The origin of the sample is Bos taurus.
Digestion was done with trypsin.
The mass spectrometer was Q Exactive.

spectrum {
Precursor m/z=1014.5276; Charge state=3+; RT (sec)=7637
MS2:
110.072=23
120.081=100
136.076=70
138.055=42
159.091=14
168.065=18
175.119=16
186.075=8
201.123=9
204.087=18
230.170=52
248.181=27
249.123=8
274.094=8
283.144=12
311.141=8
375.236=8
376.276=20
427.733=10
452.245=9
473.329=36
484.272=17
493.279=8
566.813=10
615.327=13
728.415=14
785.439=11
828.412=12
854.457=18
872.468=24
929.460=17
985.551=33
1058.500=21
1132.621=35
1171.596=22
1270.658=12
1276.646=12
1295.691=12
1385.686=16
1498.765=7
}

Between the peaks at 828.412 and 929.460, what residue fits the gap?
Taking the difference yields 101.048, in agreement with threonine (T), residue mass 101.048.

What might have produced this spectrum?
(tmt)-QEAGLGSLFYFTLDVLETGC(cam)HVLSR
Probability: 0.99

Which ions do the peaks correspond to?
110.07 imm. H; 120.08 imm. F; 136.08 imm. Y; 175.12 y1+; 201.12 int SL; 230.17 whole tag; 249.12 int FT; 283.14 int FY-CO; 311.14 int FY; 375.24 y3+; 615.33 b4+; 728.42 b5+; 785.44 b6+; 828.41 y7+; 854.46 b7-H2O+; 872.47 b7+; 929.46 y8+; 985.55 b8+; 1058.50 y9+; 1132.62 b9+; 1171.60 y10+; 1270.66 y11+; 1295.69 b10+; 1385.69 y12+; 1498.77 y13+

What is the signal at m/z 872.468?
The signal at m/z 872.468 is annotated b7+: the first 7 residues (QEAGLGS), charge 1+.

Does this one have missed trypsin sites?
Count: 0.

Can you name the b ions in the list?
b4, b5, b6, b7, b8, b9 and b10.